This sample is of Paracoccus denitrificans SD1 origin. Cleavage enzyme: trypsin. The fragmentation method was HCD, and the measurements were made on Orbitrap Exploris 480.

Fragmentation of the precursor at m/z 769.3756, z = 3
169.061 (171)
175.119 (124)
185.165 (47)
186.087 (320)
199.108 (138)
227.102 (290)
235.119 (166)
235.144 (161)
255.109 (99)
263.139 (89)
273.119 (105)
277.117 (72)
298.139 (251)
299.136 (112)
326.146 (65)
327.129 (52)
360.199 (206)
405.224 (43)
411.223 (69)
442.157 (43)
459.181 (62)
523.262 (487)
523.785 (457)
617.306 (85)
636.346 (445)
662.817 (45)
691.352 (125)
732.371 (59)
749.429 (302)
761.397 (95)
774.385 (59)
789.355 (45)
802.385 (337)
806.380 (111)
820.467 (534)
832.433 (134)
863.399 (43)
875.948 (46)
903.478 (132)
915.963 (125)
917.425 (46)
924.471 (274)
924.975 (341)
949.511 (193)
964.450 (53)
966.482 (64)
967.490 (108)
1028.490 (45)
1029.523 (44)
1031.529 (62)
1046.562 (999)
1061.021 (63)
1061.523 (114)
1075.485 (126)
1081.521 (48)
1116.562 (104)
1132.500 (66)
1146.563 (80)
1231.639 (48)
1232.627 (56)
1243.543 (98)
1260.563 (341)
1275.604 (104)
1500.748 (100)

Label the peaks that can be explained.
169.061 (b2-NH3), 175.119 (y1), 186.087 (b2), 199.108 (internal PE-CO), 227.102 (internal PE), 235.119 (internal PH), 255.109 (b3-H2O), 273.119 (b3), 298.139 (internal PEA), 326.146 (b4-H2O), 327.129 (b4-NH3), 360.199 (y3), 405.224 (internal PHLG), 411.223 (internal PEAL), 442.157 (b5-NH3), 459.181 (b5), 523.262 (y4), 523.785 (y9++), 617.306 (internal PHLGPD), 636.346 (y5), 749.429 (y6), 789.355 (b8-NH3), 806.380 (b8), 820.467 (y7), 863.399 (b9), 875.948 (y16++), 915.963 (y17-NH3++), 924.471 (y17++), 924.975 (y17++ isotope), 949.511 (y8), 1046.562 (y9), 1061.021 (y20++), 1061.523 (y20++ isotope), 1075.485 (b11), 1132.500 (b12), 1231.639 (y11), 1243.543 (b13-NH3), 1260.563 (b13), 1500.748 (y14)

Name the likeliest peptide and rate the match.
ANSADPHLGPDGQPEALLYGQR
ID confidence: almost certain

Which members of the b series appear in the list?
b2, b3, b5, b8, b9, b11, b12 and b13.

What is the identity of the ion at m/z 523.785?
That's y9++ at m/z 523.785, in other words the last 9 residues (PEALLYGQR), charge 2+.

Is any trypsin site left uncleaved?
None present.

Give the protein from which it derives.
DUF4202 domain-containing protein (Pden_2333, A1B4I0), residues 14 to 35.